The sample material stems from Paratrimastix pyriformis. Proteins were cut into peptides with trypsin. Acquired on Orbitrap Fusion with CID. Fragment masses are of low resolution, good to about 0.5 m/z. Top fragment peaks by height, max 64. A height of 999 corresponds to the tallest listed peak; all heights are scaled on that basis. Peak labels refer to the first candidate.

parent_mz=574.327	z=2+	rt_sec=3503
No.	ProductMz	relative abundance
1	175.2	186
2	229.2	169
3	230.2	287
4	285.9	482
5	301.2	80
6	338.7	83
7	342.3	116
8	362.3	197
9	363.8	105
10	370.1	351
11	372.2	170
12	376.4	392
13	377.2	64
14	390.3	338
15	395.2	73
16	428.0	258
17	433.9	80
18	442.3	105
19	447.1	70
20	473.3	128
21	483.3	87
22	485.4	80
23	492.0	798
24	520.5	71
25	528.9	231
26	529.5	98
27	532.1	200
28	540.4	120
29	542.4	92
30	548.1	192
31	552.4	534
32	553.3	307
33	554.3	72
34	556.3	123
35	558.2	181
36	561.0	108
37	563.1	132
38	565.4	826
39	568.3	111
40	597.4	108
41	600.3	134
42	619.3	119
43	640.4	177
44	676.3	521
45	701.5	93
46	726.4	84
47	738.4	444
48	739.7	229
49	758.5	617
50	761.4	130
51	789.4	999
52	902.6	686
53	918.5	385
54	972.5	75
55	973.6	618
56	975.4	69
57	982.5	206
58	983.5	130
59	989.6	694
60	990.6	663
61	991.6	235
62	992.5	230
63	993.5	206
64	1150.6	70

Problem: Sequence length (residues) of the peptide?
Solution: Peptide length = 9 residues.

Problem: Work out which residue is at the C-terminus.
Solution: R = arginine.

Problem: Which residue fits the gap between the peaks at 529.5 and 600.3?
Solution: The two peaks differ by 70.8; this matches alanine (A), residue mass 71.0.

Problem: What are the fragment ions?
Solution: 175.2 (y1), 529.5 (y5), 600.3 (y6), 701.5 (y7), 758.5 (y8), 390.3 (b1), 447.1 (b2), 548.1 (b3), 619.3 (b4), 676.3 (b5), 789.4 (b6), 902.6 (b7), 973.6 (b8), 229.2 (y2-NH3), 362.3 (a1), 520.5 (a3), 342.3 (y3-NH3 or y7-H2O++), 565.4 (p-H2O++)

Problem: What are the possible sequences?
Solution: (+229.16)-C(+57.02)GTAGIIAR, 0.99

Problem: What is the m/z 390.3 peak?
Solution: m/z 390.3 corresponds to b1, i.e. the first residue (C), charge 1+.

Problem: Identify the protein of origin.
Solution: Purine nucleoside phosphorylase DeoD-type (PAPYR_8343, A0ABQ8UCD8), residues 101 to 109.

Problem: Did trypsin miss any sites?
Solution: No.

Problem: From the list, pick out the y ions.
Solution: y1, y5, y6, y7 and y8.